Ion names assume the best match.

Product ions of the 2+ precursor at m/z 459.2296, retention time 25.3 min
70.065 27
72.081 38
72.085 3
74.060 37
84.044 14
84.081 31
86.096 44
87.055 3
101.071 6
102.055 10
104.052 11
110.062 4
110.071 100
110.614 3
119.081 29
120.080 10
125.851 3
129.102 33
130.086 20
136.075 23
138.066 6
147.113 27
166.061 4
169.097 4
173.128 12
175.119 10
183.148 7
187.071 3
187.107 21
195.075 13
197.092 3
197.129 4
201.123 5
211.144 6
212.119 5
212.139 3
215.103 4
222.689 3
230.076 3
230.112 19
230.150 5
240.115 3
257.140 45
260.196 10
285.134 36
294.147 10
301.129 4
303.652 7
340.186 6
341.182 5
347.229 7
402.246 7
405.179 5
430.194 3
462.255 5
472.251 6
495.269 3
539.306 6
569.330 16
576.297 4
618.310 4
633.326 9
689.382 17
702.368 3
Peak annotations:
147.113  y1 +K
294.147  y2 +M[+15.9949]
633.326  y5 +PIE
285.134  b2 +HF
495.269  b4 +PI
129.102  y1-18
130.086  y1-17
230.150  y2-64
405.179  y3-18
569.330  y5-64
303.652  b5-18^2
257.140  a2
183.148  internal PI-28
211.144  internal PI
340.186  internal PIE
70.065  P immonium
84.044  E-18 immonium
84.081  K-17 immonium
86.096  L/I immonium
102.055  E immonium
104.052  M immonium
110.071  H immonium
120.080  F immonium
Proposed peptides: {"HFPIEM[+15.9949]K": "95%"}
PTMs: oxidation on M6 | Elemental formula: C42H64N10O11S | Error: -3.3 ppm | Explained intensity: 57% | Order not fixed by the main ion series: H1-F2, P3-I4
Apparently also in the isolation window: TQLNDSLK (2+, m/z 459.75): b2 230.112, y2 260.196, y3 347.229, y4 462.255, y5 576.297, y6 689.382

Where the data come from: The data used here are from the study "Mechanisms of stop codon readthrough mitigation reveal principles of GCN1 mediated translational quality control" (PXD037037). Species listed for the study: Caenorhabditis elegans and Homo sapiens. For digestion, trypsin was used. For these measurements the instrument was Q Exactive HF and fragmentation was done by HCD.